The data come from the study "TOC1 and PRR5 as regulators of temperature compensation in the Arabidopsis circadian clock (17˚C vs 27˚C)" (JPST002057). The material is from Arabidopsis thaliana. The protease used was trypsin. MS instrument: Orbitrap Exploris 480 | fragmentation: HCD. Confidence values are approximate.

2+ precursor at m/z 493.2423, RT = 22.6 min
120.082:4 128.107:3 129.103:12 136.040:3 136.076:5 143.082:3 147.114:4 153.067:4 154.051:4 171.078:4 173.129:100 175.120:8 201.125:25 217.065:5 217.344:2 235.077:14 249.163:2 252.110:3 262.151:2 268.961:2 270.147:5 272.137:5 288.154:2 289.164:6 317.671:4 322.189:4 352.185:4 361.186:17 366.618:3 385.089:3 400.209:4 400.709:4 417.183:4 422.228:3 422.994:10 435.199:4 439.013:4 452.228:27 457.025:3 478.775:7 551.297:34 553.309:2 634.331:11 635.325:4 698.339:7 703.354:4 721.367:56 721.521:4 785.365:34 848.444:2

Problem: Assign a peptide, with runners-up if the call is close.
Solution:
1. SLSM[Oxidation]VYNR	99%

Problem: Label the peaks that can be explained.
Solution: 173.129 a2; 721.367 y6-CH4SO; 785.365 y6; 551.297 y4; 452.228 y3; 201.125 b2; 235.077 SM[Oxidation] internal; 634.331 y5-CH4SO; 175.120 y1; 698.339 y5; 289.164 y2; 136.076 immonium Y; 270.147 b3-H2O; 217.065 SM[Oxidation]-H2O internal; 272.137 y2-NH3; 417.183 b4-H2O; 288.154 b3

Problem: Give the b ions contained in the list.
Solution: b2 and b3.